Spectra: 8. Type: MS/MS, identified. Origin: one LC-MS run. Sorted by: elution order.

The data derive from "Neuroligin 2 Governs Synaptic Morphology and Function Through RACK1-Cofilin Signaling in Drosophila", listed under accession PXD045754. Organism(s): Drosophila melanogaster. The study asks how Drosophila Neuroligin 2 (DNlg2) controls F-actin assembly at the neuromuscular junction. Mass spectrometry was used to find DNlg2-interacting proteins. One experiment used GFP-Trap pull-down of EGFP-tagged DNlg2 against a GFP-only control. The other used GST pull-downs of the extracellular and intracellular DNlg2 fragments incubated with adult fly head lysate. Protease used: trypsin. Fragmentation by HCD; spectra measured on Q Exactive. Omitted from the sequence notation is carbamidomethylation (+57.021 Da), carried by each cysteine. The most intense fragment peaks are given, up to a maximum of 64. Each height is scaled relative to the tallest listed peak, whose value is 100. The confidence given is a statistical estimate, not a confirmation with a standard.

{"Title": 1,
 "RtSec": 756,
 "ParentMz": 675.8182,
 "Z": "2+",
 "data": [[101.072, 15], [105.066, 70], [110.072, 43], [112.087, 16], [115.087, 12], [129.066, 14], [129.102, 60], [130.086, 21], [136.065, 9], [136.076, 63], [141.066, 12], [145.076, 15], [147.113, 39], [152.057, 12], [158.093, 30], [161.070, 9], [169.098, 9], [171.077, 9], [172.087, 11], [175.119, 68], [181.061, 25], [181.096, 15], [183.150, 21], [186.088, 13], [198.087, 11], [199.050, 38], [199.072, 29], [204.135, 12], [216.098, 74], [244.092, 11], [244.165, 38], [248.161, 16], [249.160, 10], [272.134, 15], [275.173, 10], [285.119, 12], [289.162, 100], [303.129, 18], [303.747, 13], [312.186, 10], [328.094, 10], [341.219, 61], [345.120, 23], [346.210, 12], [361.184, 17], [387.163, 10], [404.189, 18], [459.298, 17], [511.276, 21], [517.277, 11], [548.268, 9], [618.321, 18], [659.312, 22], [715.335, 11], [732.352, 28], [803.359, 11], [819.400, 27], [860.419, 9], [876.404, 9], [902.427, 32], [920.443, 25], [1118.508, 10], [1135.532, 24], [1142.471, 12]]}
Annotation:
101.072 → imm. Q
112.087 → imm. R-NH3
158.093 → y1-NH3
175.119 → y1
198.087 → b2-H2O
199.072 → b2-NH3
216.098 → b2
272.134 → y2-NH3
285.119 → b3-H2O
289.162 → y2
303.129 → b3
387.163 → y3-NH3
404.189 → y3
517.277 → y4
618.321 → y5
715.335 → y6-NH3
819.400 → y7
902.427 → y8-H2O
920.443 → y8
1118.508 → y10-NH3
1135.532 → y10
Proposed sequence: SQSQTSNTIDNR
Chance of being right: 0.99
Cleavages seen: 9 of 11 | Order taken from the database: S1-Q2, S6-N7

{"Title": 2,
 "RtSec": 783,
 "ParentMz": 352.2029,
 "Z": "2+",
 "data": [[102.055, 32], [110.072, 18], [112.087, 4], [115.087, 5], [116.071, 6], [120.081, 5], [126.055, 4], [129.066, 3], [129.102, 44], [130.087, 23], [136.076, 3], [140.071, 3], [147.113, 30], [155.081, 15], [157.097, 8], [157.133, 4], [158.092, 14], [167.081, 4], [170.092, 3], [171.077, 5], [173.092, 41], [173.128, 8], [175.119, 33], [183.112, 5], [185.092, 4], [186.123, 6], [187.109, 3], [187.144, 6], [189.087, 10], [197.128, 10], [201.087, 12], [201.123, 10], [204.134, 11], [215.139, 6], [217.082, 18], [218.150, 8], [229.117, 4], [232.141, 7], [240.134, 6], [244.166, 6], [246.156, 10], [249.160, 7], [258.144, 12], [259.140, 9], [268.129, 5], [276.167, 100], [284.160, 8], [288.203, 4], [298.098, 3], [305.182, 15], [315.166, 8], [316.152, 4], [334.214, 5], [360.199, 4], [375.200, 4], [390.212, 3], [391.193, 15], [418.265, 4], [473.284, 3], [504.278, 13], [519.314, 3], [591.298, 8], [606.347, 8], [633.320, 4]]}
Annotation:
129.102 → y1-H2O
130.087 → y1-NH3
147.113 → y1
157.097 → a2
167.081 → b2-H2O
185.092 → b2
201.123 → y2-NH3
218.150 → y2
258.144 → a3
268.129 → b3-H2O
305.182 → y3
418.265 → y4
519.314 → y5
606.347 → y6
Proposed sequence: PSTLSAK
Chance of being right: 0.99
Cleavages seen: 6 of 6 | Order taken from the database: none

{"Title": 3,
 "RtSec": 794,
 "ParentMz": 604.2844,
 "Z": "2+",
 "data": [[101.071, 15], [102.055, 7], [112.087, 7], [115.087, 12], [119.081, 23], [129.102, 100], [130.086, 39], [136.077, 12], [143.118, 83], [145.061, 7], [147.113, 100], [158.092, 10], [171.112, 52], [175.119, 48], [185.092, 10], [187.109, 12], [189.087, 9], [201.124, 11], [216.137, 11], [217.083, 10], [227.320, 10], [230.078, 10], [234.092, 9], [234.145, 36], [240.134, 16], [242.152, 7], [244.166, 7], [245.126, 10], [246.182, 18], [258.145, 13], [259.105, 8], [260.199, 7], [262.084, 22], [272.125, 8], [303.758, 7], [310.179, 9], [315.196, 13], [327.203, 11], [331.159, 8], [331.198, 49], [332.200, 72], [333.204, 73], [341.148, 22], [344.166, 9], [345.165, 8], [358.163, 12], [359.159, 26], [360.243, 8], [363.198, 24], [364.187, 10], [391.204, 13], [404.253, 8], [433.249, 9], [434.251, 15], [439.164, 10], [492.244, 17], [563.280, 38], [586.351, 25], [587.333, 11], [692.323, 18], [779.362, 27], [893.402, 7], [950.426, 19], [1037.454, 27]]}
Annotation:
102.055 → imm. E
112.087 → imm. R-NH3
143.118 → a2
158.092 → y1-NH3
171.112 → b2
175.119 → y1
240.134 → b3-H2O
245.126 → y2-NH3
258.145 → b3
259.105 → internal SGN
363.198 → y3
492.244 → y4
563.280 → y5
692.323 → y6
779.362 → y7
893.402 → y8
950.426 → y9
1037.454 → y10
Proposed sequence: GLSGNSEAETSR
Chance of being right: 0.99
Cleavages seen: 9 of 11 | Order taken from the database: G1-L2, T10-S11

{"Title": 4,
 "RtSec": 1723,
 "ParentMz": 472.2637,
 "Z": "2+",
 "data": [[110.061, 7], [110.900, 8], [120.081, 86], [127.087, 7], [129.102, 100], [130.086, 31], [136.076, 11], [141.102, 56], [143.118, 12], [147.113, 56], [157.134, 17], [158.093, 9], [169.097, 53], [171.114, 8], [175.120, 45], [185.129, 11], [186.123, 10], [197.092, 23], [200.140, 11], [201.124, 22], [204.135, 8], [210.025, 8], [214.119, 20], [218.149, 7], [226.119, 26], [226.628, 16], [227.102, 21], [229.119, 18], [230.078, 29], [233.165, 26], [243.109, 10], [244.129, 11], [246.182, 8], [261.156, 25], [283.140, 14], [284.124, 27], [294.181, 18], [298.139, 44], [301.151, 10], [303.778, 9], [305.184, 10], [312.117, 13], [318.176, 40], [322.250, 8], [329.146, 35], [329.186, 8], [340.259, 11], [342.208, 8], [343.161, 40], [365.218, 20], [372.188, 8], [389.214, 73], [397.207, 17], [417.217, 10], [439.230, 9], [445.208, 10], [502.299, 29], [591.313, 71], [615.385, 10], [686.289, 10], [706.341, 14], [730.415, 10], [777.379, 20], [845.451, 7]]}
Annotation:
129.102 → y1-H2O
130.086 → y1-NH3
147.113 → y1
186.123 → a2
197.092 → b2-NH3
214.119 → b2
243.109 → internal AGN
244.129 → y2-NH3
261.156 → y2
301.151 → a3
312.117 → b3-NH3
318.176 → y3
329.146 → b3
343.161 → internal NDL
372.188 → y4-NH3
389.214 → y4
502.299 → y5
615.385 → y6
730.415 → y7
Proposed sequence: VNDLIAGNK
Chance of being right: 0.99
Cleavages seen: 7 of 8 | Order taken from the database: V1-N2

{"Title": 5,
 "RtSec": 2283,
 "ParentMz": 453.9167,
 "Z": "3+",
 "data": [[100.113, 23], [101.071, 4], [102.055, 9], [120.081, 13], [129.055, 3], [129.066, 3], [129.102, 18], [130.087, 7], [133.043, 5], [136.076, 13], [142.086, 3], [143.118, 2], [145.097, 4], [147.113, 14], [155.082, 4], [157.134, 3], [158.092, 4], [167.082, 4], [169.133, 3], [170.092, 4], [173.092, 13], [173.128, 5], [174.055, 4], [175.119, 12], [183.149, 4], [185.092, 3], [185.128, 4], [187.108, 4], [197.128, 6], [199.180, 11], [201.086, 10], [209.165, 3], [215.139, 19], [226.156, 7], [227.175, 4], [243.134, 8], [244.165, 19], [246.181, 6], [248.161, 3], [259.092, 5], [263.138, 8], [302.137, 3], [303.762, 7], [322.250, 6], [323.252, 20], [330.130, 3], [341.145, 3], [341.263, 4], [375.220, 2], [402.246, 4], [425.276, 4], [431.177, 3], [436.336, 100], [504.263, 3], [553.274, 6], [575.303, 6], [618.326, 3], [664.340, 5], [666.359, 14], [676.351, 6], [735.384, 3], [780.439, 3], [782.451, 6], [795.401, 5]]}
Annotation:
102.055 → imm. E
129.102 → y1-H2O
130.087 → y1-NH3
147.113 → y1
199.180 → a2
209.165 → b2-H2O
227.175 → b2
246.181 → y2
375.220 → y3
504.263 → y4
575.303 → y5
676.351 → y6
Proposed sequence: LIAEGTVTAEEVK
Chance of being right: 0.90
Cleavages seen: 7 of 12 | Order taken from the database: A3-V7

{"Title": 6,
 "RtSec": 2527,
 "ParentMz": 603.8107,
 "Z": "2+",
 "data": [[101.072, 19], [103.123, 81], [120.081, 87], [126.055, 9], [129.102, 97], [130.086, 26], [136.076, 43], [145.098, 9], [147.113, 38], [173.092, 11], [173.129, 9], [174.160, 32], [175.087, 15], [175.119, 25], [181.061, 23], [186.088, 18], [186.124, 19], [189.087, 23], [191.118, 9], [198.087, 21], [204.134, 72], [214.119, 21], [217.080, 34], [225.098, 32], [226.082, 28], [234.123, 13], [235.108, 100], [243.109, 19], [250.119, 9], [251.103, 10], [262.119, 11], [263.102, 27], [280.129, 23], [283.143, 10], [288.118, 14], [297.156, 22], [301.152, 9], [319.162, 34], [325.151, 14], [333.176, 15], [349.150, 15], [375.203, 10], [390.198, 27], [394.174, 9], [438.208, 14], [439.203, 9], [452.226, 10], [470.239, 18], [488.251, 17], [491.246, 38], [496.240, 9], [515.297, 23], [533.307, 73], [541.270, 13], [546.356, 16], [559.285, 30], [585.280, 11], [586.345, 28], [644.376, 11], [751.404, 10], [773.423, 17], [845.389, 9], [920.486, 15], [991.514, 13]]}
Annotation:
101.072 → a1
120.081 → imm. F
129.102 → y1-H2O
130.086 → y1-NH3
147.113 → y1
186.124 → y2-H2O
204.134 → y2
225.098 → b2-H2O
226.082 → b2-NH3
243.109 → b2
288.118 → internal TAD
301.152 → y3-H2O
319.162 → y3
325.151 → b3-NH3
375.203 → internal NFL
390.198 → y4
438.208 → b4-H2O
491.246 → y5
585.280 → b5-H2O
751.404 → y7
Proposed sequence: QNVNFLTADGK
Chance of being right: 0.99
Cleavages seen: 7 of 10 | Order taken from the database: Q1-N2, V3-N4, F5-L6

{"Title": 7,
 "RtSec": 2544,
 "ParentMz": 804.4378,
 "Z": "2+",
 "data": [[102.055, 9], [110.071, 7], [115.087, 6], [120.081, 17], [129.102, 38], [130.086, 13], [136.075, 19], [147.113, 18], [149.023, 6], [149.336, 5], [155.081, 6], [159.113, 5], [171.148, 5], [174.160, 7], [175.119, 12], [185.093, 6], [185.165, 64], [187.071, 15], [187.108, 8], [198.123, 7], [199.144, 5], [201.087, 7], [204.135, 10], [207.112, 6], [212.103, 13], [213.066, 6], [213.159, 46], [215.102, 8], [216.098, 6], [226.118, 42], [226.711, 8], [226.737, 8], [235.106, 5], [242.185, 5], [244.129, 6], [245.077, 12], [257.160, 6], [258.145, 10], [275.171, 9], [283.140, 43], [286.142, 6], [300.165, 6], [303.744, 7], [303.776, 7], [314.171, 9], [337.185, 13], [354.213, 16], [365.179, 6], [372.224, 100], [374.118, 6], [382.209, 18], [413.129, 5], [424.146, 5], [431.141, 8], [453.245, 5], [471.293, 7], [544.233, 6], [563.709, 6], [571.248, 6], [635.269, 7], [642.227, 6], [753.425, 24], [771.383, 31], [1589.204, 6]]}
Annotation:
102.055 → imm. E
129.102 → y1-H2O
130.086 → y1-NH3
147.113 → y1
185.165 → a2
213.159 → b2
257.160 → y2-H2O
258.145 → y2-NH3
275.171 → y2
283.140 → internal PNA
314.171 → internal VVD
354.213 → y3-H2O
372.224 → y3
374.118 → internal DEE
382.209 → internal GLPN
431.141 → internal DEEG
471.293 → y4
753.425 → y7
Proposed sequence: IVVDEEGLPNAVPQK
Chance of being right: 0.90
Cleavages seen: 6 of 14 | Order taken from the database: I1-V2, V3-L8, P9-A11

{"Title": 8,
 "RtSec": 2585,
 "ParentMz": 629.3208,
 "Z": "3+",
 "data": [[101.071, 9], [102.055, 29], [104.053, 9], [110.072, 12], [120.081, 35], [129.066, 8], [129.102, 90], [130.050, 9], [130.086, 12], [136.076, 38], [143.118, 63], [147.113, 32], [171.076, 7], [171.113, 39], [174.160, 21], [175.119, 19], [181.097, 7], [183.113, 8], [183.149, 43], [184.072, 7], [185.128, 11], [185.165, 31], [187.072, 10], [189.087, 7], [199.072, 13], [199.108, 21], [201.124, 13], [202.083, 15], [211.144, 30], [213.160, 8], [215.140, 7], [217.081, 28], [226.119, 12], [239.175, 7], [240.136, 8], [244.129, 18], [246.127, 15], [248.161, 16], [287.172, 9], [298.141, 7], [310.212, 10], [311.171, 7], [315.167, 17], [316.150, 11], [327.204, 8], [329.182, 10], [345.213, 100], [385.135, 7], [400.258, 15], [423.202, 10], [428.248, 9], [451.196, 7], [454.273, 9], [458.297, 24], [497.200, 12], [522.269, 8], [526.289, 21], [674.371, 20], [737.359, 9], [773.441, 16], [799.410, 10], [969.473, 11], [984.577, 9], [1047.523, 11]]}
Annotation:
102.055 → imm. E
129.102 → y1-H2O
130.086 → y1-NH3
143.118 → a2
147.113 → y1
171.113 → b2
248.161 → y2
298.141 → internal VTD-H2O
310.212 → internal PLV
316.150 → internal VTD
327.204 → y3-H2O
345.213 → y3
458.297 → y4
526.289 → internal PLVTD
674.371 → y6
773.441 → y7
Proposed sequence: AVNSEGESEPLVTDIPTK
Chance of being right: 0.90
Cleavages seen: 7 of 17 | Order taken from the database: A1-V2, N3-L11, T13-D14